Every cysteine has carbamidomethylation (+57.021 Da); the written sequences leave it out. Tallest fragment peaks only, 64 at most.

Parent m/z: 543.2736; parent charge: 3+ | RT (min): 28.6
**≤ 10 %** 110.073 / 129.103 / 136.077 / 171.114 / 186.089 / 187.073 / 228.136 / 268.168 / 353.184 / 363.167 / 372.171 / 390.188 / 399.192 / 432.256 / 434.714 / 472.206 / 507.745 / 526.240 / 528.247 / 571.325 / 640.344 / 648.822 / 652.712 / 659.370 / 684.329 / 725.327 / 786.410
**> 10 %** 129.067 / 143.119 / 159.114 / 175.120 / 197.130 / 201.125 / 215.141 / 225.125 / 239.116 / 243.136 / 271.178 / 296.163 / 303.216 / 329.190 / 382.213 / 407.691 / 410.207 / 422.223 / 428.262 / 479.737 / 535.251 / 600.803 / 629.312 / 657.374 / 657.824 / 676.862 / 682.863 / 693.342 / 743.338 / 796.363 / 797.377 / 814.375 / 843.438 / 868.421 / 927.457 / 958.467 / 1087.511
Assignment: ELAGGLEDGEPQQ[Deamidated]KR
Posterior probability: 0.95
Alternative assignments: ELAGGLEDGEPQ[Deamidated]QKR (0.05)
These differ only in where the modification sits.
Chemical formula: C67H110N20O27; Intensity explained: 65%; Bond coverage: 12 of 14; From protein: Zinc phosphodiesterase ELAC protein 2 (ELAC2, Q9BQ52); Residues: 798-812
Ion assignments (best match):
m/z 129.067: internal AG
m/z 143.119: internal GL-CO
m/z 171.114: internal GL
m/z 175.120: y1
m/z 186.089: internal AGG
m/z 187.073: internal GE
m/z 215.141: a2
m/z 225.125: b2-H2O
m/z 228.136: internal GGL
m/z 243.136: b2
m/z 296.163: b3-H2O
m/z 303.216: y2
m/z 329.190: y5^2+
m/z 353.184: b4-H2O
m/z 410.207: b5-H2O
m/z 422.223: y7^2+
m/z 432.256: y3
m/z 479.737: y8^2+
m/z 535.251: y9-H2O^2+
m/z 600.803: y10^2+
m/z 629.312: y11^2+
m/z 640.344: y5-NH3
m/z 648.822: y12-H2O^2+
m/z 657.374: y5
m/z 657.824: y12^2+
m/z 693.342: y13^2+
m/z 786.410: y6
m/z 843.438: y7
m/z 958.467: y8
m/z 1087.511: y9

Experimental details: In terms of species, the sample is from Homo sapiens. For digestion, trypsin was used. The spectra were recorded with HCD fragmentation.